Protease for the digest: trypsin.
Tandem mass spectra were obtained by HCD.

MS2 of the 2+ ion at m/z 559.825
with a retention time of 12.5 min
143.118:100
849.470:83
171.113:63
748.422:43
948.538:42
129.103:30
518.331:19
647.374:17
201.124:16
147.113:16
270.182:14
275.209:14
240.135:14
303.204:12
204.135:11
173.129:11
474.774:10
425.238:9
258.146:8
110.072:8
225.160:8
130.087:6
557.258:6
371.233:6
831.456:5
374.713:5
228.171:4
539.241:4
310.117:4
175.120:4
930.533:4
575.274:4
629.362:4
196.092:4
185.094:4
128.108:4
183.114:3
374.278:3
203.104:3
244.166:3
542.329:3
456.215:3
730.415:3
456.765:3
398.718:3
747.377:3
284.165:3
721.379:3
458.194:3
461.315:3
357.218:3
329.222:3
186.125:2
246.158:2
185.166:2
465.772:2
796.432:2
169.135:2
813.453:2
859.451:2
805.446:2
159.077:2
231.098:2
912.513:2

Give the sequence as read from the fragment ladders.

The precursor is at m/z 559.825, its charge is 2+, and its neutral mass is 1117.635 Da.

y-ion series, C-terminus onward, starting at 19.018 (water plus a proton):
y1 147.113: +128.095 = K
y2 275.209: +128.096 = K
y3 374.278: +99.069 = V
y4 461.315: +87.037 = S
y5 518.331: +57.016 = G
y6 647.374: +129.043 = E
y7 748.422: +101.048 = T
y8 849.470: +101.048 = T
y9 948.538: +99.068 = V
Subtracting the last y ion from MH+: 170.10 = perhaps A + V, or G + L/I (order unknown)

b ions, from the N-terminus, starting at a proton (1.007):
b2 171.113: +170.106 = perhaps A + V, or G + L/I (order unknown)
b3 270.182: +99.069 = V
b4 371.233: +101.051 = T

Reading, N- to C-terminus: <170.106>VTTEGSVKK (unresolved stretches are given as masses).

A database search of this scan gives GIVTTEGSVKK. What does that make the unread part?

- GI: calculated 170.106, observed 170.106
The peptide's calculated mass is 1117.634 Da.

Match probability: 99%
Fragment ions: 129.103 is y_1-18, 130.087 is y_1-17, 143.118 is a_2, 147.113 is y_1, 171.113 is b_2, 173.129 is internal-VT-28, 183.114 is internal-VT-18, 185.094 is internal-TT-18, 201.124 is internal-VT, 203.104 is internal-TT, 228.171 is internal-VK, 231.098 is internal-TE, 270.182 is b_3, 275.209 is y_2, 371.233 is b_4, 374.278 is y_3, 374.713 is y_7(2+), 425.238 is y_8(2+), 461.315 is y_4, 465.772 is y_9-18(2+), 474.774 is y_9(2+), 518.331 is y_5, 629.362 is y_6-18, 647.374 is y_6, 730.415 is y_7-18, 748.422 is y_7, 831.456 is y_8-18, 849.470 is y_8, 930.533 is y_9-18, 948.538 is y_9